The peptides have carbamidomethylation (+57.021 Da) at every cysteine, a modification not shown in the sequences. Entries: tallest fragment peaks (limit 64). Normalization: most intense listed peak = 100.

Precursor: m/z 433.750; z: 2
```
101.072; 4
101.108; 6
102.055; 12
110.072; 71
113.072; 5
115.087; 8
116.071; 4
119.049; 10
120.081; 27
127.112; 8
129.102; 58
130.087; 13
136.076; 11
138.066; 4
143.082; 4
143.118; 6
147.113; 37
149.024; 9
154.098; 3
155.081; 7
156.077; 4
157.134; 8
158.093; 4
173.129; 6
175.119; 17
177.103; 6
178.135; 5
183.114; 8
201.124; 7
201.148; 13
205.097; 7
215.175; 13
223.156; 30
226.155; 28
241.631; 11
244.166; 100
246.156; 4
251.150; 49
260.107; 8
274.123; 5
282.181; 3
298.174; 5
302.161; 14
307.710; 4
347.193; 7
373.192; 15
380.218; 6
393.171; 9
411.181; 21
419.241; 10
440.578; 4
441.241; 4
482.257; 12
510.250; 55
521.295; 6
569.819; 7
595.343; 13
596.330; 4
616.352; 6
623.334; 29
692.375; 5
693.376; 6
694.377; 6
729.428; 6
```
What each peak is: 147.113: y1 +K | 244.166: y2 +P | 616.352: y5 +CVI | 729.428: y6 +L | 251.150: b2 +HL | 411.181: b3 +C | 510.250: b4 +V | 623.334: b5 +I | 129.102: y1-H2O | 130.087: y1-NH3 | 226.155: y2-H2O | 393.171: b3-H2O | 223.156: a2 | 482.257: a4 | 595.343: a5 | 260.107: internal CV | 274.123: internal LC | 373.192: internal LCV | 101.108: immonium K | 110.072: immonium H
Shortlist:
  HLCVIPK - confident
Modified residues: only the fixed ones; Formula: C39H67N11O9S; Monoisotopic mass: 865.4844 Da; Matched intensity: 64%; Bonds covered: 6 of 6; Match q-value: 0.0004

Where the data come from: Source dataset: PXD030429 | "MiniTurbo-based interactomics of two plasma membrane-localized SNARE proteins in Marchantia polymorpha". Species sampled: Marchantia polymorpha. Digest: trypsin. MS/MS on Q Exactive, fragmentation by HCD.